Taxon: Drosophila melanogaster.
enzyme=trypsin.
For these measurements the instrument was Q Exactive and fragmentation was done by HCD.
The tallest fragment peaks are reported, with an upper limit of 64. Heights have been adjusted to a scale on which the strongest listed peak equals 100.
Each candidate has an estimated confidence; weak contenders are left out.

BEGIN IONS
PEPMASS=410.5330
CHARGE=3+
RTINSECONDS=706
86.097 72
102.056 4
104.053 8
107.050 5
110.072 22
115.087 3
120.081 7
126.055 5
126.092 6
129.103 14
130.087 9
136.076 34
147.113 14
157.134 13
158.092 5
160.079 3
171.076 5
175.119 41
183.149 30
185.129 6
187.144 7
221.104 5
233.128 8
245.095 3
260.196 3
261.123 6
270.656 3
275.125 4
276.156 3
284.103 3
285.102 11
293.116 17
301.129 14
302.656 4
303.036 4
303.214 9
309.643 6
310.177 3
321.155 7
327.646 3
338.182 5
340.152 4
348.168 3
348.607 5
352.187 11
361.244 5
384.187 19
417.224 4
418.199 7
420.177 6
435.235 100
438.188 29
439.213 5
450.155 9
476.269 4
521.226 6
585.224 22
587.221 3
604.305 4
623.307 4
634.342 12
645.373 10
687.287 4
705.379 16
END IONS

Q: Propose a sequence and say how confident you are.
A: {"YHHM(ox)PIPYR": "99%"}

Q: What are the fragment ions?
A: 86.10 is L/I immonium | 104.05 is M immonium | 110.07 is H immonium | 136.08 is Y immonium | 158.09 is y1-NH3+ | 175.12 is y1+ | 233.13 is internal-PY-CO | 245.10 is internal-M(ox)P | 261.12 is internal-PY | 275.13 is internal-HH | 285.10 is internal-HM(ox) | 293.12 is b4++ | 301.13 is b2+ | 321.16 is y2-NH3+ | 338.18 is y2+ | 417.22 is y3-H2O+ | 420.18 is b3-H2O+ | 435.24 is y3+ | 438.19 is b3+ | 521.23 is b4-CH4SO+ | 585.22 is b4+ | 645.37 is y5+

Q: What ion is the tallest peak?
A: m/z 435.235: y3+, the last 3 residues (PYR), charge 1+.

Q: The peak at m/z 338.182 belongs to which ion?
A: The peak at m/z 338.182 is assigned to y2+, which represents the last 2 residues (YR), charge 1+.

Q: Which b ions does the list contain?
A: b2, b3 and b4.

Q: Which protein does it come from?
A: Cuticular protein 49Ac, isoform C (Cpr49Ac, Q7JR69), residues 70 to 78.